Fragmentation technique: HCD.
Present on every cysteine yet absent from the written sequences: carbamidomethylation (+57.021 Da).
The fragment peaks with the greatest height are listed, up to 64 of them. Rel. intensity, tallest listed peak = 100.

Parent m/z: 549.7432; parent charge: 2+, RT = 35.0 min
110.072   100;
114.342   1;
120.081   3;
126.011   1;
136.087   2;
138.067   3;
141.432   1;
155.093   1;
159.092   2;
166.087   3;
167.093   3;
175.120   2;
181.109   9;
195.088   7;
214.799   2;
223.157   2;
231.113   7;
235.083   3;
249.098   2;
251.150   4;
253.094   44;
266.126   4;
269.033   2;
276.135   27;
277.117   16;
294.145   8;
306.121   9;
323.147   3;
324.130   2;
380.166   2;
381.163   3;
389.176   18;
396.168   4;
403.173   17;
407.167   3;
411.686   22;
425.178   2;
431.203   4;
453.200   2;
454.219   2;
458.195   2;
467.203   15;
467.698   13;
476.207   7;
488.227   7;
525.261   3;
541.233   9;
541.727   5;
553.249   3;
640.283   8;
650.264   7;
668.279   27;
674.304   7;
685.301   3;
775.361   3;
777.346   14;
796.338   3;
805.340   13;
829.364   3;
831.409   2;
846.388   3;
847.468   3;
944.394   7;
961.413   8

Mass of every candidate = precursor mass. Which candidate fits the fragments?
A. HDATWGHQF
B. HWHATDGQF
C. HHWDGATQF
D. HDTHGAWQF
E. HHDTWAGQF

A, that is, HDATWGHQF.

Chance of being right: 99%
Ions assigned: immonium H = 110.072; immonium F = 120.081; immonium W = 159.092; y1 = 166.087; int. GH-CO = 167.093; int. GH = 195.088; b2-H2O = 235.083; b2 = 253.094; int. HQ = 266.126; y2-H2O = 276.135; y2-NH3 = 277.117; y2 = 294.145; b3-H2O = 306.121; int. GHQ = 323.147; b3 = 324.130; b7²⁺ = 403.173; b4-H2O = 407.167; b4 = 425.178; y3 = 431.203; b8-H2O²⁺ = 458.195; b8²⁺ = 467.203; y4 = 488.227; parent-NH3²⁺ = 541.233; a6 = 640.283; b6-H2O = 650.264; b6 = 668.279; y5 = 674.304; a7 = 777.346; b7 = 805.340; y7-NH3 = 829.364; y7 = 846.388; y8-NH3 = 944.394; y8 = 961.413